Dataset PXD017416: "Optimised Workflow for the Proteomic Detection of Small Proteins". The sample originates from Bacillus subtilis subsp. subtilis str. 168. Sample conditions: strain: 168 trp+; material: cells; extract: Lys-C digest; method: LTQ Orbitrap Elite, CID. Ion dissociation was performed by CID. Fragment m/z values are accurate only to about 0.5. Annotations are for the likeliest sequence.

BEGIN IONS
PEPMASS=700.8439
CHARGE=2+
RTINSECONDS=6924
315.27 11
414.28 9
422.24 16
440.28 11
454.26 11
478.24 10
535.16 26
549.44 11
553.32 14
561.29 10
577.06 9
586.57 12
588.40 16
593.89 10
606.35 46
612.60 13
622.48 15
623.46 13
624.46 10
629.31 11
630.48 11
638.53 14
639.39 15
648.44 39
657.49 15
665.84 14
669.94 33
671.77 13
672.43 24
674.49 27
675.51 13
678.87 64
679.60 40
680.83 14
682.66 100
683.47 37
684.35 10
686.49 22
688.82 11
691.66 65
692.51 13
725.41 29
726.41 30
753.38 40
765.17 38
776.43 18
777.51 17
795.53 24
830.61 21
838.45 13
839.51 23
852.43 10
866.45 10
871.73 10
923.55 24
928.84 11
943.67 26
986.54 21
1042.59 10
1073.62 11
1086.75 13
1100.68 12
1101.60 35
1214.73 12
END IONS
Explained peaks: 549.44 -> y6; 606.35 -> y7 +G; 753.38 -> y8 +F; 866.45 -> y9 +L; 923.55 -> y10 +G; 315.27 -> b3 +[Carbamyl]-GTI; 478.24 -> b4 +Y; 648.44 -> b6 +GL; 795.53 -> b7 +F; 852.43 -> b8 +G; 630.48 -> b6-H2O; 691.66 -> precursor-H2O^2
Peptide: [Carbamyl]-GTIYGLFGSNGSGK, probability 0.35